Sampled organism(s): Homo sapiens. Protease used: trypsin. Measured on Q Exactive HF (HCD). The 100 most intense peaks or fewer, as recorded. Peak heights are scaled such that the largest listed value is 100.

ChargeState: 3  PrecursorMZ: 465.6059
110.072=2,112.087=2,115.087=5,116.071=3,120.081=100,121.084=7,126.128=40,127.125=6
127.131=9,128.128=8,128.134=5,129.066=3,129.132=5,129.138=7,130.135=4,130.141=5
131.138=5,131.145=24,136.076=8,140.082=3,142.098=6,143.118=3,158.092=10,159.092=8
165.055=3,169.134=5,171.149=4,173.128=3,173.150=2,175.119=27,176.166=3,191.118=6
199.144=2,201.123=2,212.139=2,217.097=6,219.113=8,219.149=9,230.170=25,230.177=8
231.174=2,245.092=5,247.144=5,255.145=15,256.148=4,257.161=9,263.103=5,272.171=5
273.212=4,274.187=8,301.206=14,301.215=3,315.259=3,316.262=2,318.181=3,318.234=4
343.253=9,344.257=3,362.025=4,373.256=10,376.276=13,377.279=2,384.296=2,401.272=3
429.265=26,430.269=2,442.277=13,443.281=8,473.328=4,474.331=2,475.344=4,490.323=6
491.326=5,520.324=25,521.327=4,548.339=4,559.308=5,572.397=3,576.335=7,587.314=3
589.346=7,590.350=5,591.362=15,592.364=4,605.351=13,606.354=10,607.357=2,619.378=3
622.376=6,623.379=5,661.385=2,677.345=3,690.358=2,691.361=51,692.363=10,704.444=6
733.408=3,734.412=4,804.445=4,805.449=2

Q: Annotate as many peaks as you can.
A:
112.087  imm. R-NH3
120.081  imm. F
121.084  imm. F iso1
126.128  reporter
127.125  reporter
127.131  reporter
128.128  reporter
128.134  reporter
129.132  reporter
129.138  reporter
130.135  reporter
130.141  reporter
131.138  reporter
131.145  reporter
158.092  y1-NH3
171.149  internal VV-CO
175.119  y1
191.118  internal AF-CO
199.144  internal VV
219.113  internal AF
219.149  internal FV-CO
230.170  cleaved tag
231.174  cleaved tag iso1
247.144  internal FV
257.161  y2-NH3
263.103  internal FD
273.212  a1
274.187  y2
301.206  b1
318.181  internal AFV
373.256  y3
401.272  a2
429.265  b2
430.269  b2 iso1
520.324  y4
521.327  y4 iso1
548.339  a3
559.308  b3-NH3
576.335  b3
591.362  y5
592.364  y5 iso1
691.361  b4
692.363  b4 iso1
704.444  y6
804.445  b5
805.449  b5 iso1

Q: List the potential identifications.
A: {"(+229.16)-AQFDLAFVVR": "near certain, 99%"}

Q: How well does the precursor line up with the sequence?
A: The m/z should be 465.6046 in theory, so the error is +2.7 ppm.

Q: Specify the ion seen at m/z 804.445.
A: Identity of m/z 804.445: b5 - the first 5 residues (AQFDL), charge 1+.